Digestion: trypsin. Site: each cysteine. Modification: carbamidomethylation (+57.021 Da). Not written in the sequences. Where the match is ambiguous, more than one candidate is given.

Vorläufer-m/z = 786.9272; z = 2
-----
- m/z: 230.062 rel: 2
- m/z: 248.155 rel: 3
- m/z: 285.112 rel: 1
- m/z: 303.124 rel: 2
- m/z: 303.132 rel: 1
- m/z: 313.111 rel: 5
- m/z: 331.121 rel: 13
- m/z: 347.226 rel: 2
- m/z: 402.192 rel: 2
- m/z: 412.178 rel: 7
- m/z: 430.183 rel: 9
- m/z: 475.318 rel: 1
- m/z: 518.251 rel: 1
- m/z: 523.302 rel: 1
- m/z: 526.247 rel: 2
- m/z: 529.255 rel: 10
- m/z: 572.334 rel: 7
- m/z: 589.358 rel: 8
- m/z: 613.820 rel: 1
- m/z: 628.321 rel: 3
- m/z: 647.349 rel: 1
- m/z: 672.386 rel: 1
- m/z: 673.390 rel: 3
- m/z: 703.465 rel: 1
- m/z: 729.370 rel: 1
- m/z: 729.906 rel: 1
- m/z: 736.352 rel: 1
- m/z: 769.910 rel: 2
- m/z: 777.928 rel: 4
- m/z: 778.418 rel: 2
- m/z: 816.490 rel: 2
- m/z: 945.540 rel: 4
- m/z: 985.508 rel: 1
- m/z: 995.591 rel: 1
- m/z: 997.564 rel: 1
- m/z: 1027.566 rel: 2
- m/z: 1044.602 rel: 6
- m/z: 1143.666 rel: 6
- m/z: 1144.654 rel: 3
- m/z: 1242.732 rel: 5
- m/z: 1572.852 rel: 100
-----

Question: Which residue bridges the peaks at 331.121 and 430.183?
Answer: Spacing 99.062 -> valine (V), residue mass 99.068.

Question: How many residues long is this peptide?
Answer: Number of residues: 14.

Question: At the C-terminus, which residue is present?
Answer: Lysine (K)

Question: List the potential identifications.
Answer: {"DNTVVVENINKVTK": "99%"}

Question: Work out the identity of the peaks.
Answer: {"y2": 248.155, "a3": 303.132, "b3-H2O": 313.111, "b3": 331.121, "y3": 347.226, "a4": 402.192, "b4-H2O": 412.178, "b4": 430.183, "y4": 475.318, "b5": 529.255, "y10(2+)": 572.334, "y5": 589.358, "b11(2+)": 613.820, "b6": 628.321, "y12(2+)": 672.386, "p-H2O(2+)": 777.928, "p-NH3(2+)": 778.418, "y7": 816.490, "y8": 945.540, "y9-NH3": 1027.566, "y9": 1044.602, "y10": 1143.666, "y11": 1242.732, "p": 1572.852}

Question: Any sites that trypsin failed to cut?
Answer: Number missed: 1, directly after K11.